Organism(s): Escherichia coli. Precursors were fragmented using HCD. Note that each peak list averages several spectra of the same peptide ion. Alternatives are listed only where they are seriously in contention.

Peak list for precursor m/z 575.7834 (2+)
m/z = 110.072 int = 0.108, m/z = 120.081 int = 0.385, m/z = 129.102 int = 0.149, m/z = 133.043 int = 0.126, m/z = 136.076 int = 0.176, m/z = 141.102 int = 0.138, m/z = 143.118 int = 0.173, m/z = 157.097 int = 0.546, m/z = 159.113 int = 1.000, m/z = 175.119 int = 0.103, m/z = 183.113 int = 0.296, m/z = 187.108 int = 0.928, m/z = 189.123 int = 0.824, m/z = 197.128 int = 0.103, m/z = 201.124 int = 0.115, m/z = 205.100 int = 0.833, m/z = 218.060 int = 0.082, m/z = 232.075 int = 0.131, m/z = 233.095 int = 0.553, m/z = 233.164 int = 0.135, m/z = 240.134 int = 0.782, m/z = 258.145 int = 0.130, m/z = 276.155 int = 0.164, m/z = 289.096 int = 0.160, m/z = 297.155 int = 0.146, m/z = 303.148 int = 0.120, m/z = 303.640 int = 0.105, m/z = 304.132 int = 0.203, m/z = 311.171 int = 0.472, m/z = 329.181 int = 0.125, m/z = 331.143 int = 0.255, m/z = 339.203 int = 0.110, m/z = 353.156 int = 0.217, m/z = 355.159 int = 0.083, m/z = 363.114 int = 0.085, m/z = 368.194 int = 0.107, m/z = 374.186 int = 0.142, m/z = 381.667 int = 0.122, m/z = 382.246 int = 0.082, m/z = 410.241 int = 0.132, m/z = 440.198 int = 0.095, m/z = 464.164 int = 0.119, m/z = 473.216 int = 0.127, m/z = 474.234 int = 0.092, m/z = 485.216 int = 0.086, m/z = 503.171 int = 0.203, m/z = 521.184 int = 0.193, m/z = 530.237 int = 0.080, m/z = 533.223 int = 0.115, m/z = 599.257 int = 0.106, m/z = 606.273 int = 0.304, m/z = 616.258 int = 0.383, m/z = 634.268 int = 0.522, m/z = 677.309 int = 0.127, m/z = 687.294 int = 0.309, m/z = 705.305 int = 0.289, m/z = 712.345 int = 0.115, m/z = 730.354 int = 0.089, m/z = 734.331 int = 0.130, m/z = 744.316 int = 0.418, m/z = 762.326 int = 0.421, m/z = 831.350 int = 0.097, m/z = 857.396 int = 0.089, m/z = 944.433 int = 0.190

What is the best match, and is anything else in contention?
TMAC[Carbamidomethyl]GIAGLSVA
Chance of being right: 99%

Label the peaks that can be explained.
189.123 (y2) | 276.155 (y3) | 233.095 (b2) | 304.132 (b3) | 464.164 (b4) | 521.184 (b5) | 634.268 (b6) | 705.305 (b7) | 762.326 (b8) | 258.145 (y3-H2O) | 503.171 (b5-H2O) | 616.258 (b6-H2O) | 687.294 (b7-H2O) | 744.316 (b8-H2O) | 857.396 (b9-H2O) | 944.433 (b10-H2O) | 205.100 (a2) | 606.273 (a6) | 677.309 (a7) | 734.331 (a8) | 289.096 (AC[Carbamidomethyl]G internal) | 329.181 (AGLS internal) | 331.143 (C[Carbamidomethyl]GI internal) | 363.114 (MAC[Carbamidomethyl] internal) | 133.043 (imm. C(cam))

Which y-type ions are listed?
y2 and y3.